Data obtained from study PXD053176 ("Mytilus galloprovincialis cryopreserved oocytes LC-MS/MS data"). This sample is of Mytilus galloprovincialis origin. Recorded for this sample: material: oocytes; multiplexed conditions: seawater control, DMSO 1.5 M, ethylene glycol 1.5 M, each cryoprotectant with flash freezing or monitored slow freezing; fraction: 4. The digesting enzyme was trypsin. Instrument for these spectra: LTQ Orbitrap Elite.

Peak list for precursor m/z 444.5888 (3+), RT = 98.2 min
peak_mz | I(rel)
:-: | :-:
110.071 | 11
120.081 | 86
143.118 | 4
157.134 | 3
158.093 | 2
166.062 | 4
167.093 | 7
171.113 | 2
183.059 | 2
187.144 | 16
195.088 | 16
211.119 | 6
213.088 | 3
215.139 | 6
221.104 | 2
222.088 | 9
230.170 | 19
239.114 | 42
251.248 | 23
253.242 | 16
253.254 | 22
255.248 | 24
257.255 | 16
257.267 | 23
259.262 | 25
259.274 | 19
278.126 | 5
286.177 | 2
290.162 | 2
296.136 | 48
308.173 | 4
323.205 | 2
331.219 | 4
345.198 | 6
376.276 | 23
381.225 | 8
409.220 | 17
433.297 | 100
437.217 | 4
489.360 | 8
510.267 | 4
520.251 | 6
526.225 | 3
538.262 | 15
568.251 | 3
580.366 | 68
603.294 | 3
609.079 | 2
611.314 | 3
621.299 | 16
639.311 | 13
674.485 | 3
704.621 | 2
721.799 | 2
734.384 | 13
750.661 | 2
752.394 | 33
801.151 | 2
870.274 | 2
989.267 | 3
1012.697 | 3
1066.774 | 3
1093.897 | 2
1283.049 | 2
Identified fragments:
y1 +K[+229.1629] 376.276
y2 +G 433.297
y3 +F 580.366
b2 +TH 239.114
b3 +G 296.136
b4 +I 409.220
b5 +E 538.262
b6 +T 639.311
b7 +I 752.394
b2-H2O 221.104
b3-H2O 278.126
b5-H2O 520.251
b6-H2O 621.299
b7-H2O 734.384
a2 211.119
a4 381.225
a5 510.267
a6 611.314
int GI-CO 143.118
int HG-CO 167.093
int GI 171.113
int TI-CO 187.144
int HG 195.088
int TI 215.139
int HGI 308.173
int HGIE 437.217
H immonium 110.071
F immonium 120.081
tag ion 230.170
Assignment: THGIETIFGK[+229.1629]
Posterior probability: 0.99
Calculated mass: 1330.7448 Da
Mass error: -0.2 ppm
Share of listed intensity explained: 70%
Bond coverage: 8 of 9
Protein match: VWFD domain-containing protein (MGAL_10B092382A, A0A8B6HNF8)
Residues: 1971-1980
Residues whose order the peaks leave open: T1-H2